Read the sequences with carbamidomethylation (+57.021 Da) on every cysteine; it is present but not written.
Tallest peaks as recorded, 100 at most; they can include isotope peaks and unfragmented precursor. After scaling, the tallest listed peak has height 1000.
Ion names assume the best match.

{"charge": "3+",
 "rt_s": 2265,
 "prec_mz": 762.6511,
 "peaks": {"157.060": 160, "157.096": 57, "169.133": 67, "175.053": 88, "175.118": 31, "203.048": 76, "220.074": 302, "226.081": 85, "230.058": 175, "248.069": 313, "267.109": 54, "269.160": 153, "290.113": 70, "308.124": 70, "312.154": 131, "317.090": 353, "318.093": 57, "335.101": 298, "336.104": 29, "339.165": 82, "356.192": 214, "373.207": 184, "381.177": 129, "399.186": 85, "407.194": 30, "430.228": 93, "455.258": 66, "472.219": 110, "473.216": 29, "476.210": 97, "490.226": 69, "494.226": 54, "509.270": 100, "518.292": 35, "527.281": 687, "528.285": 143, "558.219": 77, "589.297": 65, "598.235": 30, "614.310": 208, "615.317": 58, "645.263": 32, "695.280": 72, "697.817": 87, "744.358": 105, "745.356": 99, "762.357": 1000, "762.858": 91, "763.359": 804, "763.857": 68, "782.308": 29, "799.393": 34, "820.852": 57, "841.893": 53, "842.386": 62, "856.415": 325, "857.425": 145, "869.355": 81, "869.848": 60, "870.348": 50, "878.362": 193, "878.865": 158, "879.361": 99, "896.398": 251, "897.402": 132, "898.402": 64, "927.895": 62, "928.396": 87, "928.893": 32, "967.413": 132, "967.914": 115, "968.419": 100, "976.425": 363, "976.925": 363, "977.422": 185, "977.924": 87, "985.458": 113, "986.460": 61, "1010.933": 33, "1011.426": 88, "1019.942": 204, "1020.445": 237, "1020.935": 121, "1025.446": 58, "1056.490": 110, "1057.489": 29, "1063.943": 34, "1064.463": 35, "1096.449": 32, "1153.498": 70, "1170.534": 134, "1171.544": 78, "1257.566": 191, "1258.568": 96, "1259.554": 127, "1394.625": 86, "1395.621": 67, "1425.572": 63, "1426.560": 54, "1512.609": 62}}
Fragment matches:
* 373.21 = y(3)
* 430.23 = y(4)
* 527.28 = y(5)
* 614.31 = y(6)
* 799.39 = y(8)
* 856.42 = y(9)
* 985.46 = y(10)
* 1056.49 = y(11)
* 1170.53 = y(12)
* 1257.57 = y(13)
* 1394.63 = y(14)
* 697.82 = y(14)^2
* 820.85 = y(16)^2
* 878.36 = y(17)^2
* 927.90 = y(18)^2
* 976.43 = y(19)^2
* 1019.94 = y(20)^2
* 248.07 = b(2)
* 335.10 = b(3)
* 509.27 = y(5)-H2O
* 1153.50 = y(12)-NH3
* 869.36 = y(17)-H2O^2
* 967.41 = y(19)-H2O^2
* 1010.93 = y(20)-H2O^2
* 1011.43 = y(20)-NH3^2
* 230.06 = b(2)-H2O
* 317.09 = b(3)-H2O
* 220.07 = a(2)
* 312.15 = PVD internal
* 339.17 = SPGP internal
* 381.18 = PGPE internal
* 399.19 = SPVD internal
* 558.22 = PVDMD internal
* 695.28 = PVDMDH internal
* 318.09 = b(3)-H2O 13C
* 336.10 = b(3) 13C
* 528.29 = y(5) 13C
* 615.32 = y(6) 13C
* 857.43 = y(9) 13C
* 878.87 = y(17)^2 13C
* 879.36 = y(17)^2 13C2
* 928.40 = y(18)^2 13C
* 928.89 = y(18)^2 13C2
* 967.91 = y(19)-H2O^2 13C
* 968.42 = y(19)-H2O^2 13C2
* 976.93 = y(19)^2 13C
* 977.42 = y(19)^2 13C2
* 977.92 = y(19)^2 13C3
* 986.46 = y(10) 13C
* 1020.45 = y(20)^2 13C
* 1057.49 = y(11) 13C
* 1171.54 = y(12) 13C
* 1258.57 = y(13) 13C
* 1395.62 = y(14) 13C
Rank 1: CSSPVDMDHSNAEGGQSPGPEK
Estimated probability: 99%
Mass error: -0.4 ppm | Backbone bonds with an ion: 16 of 21 | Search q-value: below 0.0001 | Species: Mus musculus | Neutral mass: 2284.931 Da

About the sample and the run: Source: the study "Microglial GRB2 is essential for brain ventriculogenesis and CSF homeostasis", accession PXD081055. Source species: Mus musculus. Experimental condition: material: whole brain; genotype: wild type (Grb2 fl/fl control). Proteolysis: trypsin. Instrument used: Q Exactive Plus. Fragmentation used: HCD.